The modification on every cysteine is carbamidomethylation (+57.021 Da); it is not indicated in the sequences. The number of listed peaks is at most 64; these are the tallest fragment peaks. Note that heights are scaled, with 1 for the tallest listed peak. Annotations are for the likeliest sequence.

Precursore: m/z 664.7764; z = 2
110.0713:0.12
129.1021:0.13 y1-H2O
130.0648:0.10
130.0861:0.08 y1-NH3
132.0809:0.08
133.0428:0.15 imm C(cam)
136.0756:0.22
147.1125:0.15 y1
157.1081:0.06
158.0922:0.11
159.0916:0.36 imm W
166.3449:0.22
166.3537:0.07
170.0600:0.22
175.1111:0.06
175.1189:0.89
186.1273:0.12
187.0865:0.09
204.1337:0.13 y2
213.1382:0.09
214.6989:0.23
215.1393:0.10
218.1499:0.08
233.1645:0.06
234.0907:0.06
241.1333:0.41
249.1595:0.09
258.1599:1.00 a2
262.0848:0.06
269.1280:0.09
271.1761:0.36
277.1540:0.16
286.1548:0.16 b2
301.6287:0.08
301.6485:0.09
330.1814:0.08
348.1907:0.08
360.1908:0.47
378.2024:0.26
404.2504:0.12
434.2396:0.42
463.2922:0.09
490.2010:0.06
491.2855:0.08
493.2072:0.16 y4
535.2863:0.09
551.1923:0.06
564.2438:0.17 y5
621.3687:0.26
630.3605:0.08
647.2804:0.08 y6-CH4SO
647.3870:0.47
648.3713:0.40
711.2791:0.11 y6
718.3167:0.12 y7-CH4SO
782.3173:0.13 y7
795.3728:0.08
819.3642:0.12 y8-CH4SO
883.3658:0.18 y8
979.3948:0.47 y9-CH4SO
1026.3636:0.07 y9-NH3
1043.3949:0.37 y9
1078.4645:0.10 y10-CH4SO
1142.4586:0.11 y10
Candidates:
1. WVCTAM[+15.9949]ACEGK (very high)
Monoisotopic mass: 1327.5359 Da
Precursor error: +1.8 ppm
Matched intensity: 37%
Bond coverage: 9 of 10
Observed mass: 1327.538 Da
Residues the ladder does not order: C8-E9

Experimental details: This one is from Xenopus laevis. Sample conditions: material: calvaria bone (frontoparietal); time: stage NF60 (metamorphic tadpole). Proteins were digested with trypsin. Setup: Q Exactive HF-X, HCD.